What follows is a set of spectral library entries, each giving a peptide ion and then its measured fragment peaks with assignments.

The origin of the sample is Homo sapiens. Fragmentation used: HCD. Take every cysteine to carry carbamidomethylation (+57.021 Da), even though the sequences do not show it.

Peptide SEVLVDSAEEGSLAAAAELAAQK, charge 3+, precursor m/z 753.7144
• 136.075 — 63;
• 147.112 — 11 y1;
• 187.144 — 99;
• 215.138 — 32;
• 217.082 — 58 b2;
• 219.100 — 48;
• 253.119 — 37;
• 313.024 — 40;
• 316.151 — 48 b3;
• 346.208 — 18 y3;
• 376.152 — 20;
• 406.404 — 17;
• 417.246 — 35 y4;
• 429.234 — 49 b4;
• 447.225 — 12;
• 471.212 — 100;
• 475.216 — 13;
• 489.208 — 12;
• 528.305 — 15 b5;
• 530.330 — 13 y5;
• 693.308 — 16;
• 728.338 — 11;
• 730.407 — 45 y7;
• 742.384 — 15;
• 742.877 — 18;
• 755.325 — 11;
• 792.390 — 12;
• 801.443 — 37 y8;
• 809.351 — 41;
• 872.483 — 45 y9;
• 922.445 — 17;
• 943.519 — 40 y10;
• 963.426 — 13;
• 981.435 — 11;
• 983.453 — 12;
• 1008.478 — 13;
• 1051.484 — 20;
• 1264.864 — 12;
• 1291.628 — 34;
• 1525.324 — 11
P(correct): 0.99

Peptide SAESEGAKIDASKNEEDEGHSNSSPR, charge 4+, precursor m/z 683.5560
• 129.102 — 91;
• 131.082 — 100 a2;
• 157.134 — 28;
• 159.077 — 71 b2;
• 175.119 — 38 y1;
• 199.071 — 19 int ES-H2O;
• 216.135 — 12 int SK;
• 217.082 — 14 int ES;
• 255.146 — 14 y2-NH3;
• 258.109 — 13 int EGA;
• 272.172 — 16 y2;
• 274.104 — 11 int SEG;
• 288.119 — 18 b3;
• 383.683 — 14 y7-H2O++;
• 392.687 — 16 y7++;
• 421.201 — 14 y8++;
• 446.235 — 26 y4;
• 476.715 — 13 y9-H2O++;
• 485.719 — 21 y9++;
• 523.966 — 12;
• 560.278 — 46 y5;
• 647.310 — 93 y6;
• 691.811 — 13;
• 692.314 — 14;
• 700.813 — 18;
• 729.299 — 20 y13++;
• 743.345 — 13 y21+++;
• 784.365 — 14 y7;
• 784.846 — 14;
• 793.346 — 20 y14++;
• 815.368 — 17 y23+++;
• 841.392 — 31 y8;
• 852.710 — 13;
• 858.380 — 24 y24+++;
• 890.434 — 14;
• 921.386 — 14 y17-NH3++;
• 929.892 — 20 y17++;
• 970.439 — 21 y9;
• 986.438 — 16 y18++;
• 1085.466 — 17 y10
P(correct): 0.99